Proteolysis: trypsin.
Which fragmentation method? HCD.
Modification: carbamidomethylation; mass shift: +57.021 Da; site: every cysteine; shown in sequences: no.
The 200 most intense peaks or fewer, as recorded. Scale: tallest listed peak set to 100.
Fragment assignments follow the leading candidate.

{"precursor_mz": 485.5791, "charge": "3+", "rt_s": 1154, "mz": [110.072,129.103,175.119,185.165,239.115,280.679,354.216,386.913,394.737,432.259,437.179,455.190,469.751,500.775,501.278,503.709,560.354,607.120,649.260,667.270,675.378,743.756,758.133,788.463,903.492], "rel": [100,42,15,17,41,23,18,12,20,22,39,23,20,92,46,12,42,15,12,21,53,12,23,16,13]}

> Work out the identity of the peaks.
175.119 y1
432.259 y3
560.354 y4
280.679 y4^2
675.378 y5
788.463 y6
394.737 y6^2
903.492 y7
500.775 y8^2
239.115 b2
455.190 b4
667.270 b6
437.179 b4-H2O
649.260 b6-H2O
110.072 imm H
501.278 y8^2 M+1

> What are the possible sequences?
HTTDPDIDKKER 0.99

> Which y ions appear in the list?
y1, y3, y4, y5, y6, y7 and y8.

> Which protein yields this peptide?
Serine/threonine-protein kinase RIO1 (RIOK1, Q9BRS2, Homo sapiens), residues 523 to 534.

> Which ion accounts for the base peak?
Peak m/z 110.072 -> imm H: the immonium ion of histidine.

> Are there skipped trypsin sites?
Total missed: 2 (after K9 and K10).